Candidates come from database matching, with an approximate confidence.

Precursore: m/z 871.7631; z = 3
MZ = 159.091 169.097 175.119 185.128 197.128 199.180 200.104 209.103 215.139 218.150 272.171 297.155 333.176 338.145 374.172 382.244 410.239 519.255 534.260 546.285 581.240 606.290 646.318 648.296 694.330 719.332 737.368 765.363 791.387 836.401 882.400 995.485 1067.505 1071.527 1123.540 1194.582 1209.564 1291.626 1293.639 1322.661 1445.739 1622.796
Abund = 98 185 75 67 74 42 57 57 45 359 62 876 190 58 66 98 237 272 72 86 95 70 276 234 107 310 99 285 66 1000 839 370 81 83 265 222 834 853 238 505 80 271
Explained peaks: 218.15 is y2 +AK; 333.18 is y3 +D; 519.26 is y4 +W; 648.30 is y5 +E; 719.33 is y6 +A; 882.40 is y7 +Y; 995.49 is y8 +I; 1123.54 is y9 +Q; 1194.58 is y10 +A; 1291.63 is y11 +P; 646.32 is y11++; 765.36 is b7; 836.40 is b8 +A; 1209.56 is b11 +PFE; 1322.66 is b12 +I; 737.37 is a7; 169.10 is int AP; 185.13 is int AL; 200.10 is int AQ; 209.10 is int HA; 297.16 is int PAQ; 338.15 is int EHA; 374.17 is int PFE; 410.24 is int IPAQ; 159.09 is imm(W)
Proposed sequence: AALGWEHAPFEIPAQIYAEWDAK (99%)
PTMs: none
Calculated monoisotopic mass: 2612.2700 Da
Backbone bonds with an ion: 13 of 22
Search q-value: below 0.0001
Source protein: Transketolase (tktA, Q9I5Y8)
Neutral mass: 2612.267 Da
Order taken from the database: A1-H7, P9-E11, A22-K23

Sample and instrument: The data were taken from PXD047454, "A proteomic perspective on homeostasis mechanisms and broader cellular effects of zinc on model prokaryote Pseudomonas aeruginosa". This one is from Pseudomonas aeruginosa PAO1. Sample conditions: material: cells; medium: M9 minimal medium; time: 16 h (mid-log phase). Protease: trypsin. What were the spectra measured on? Q Exactive.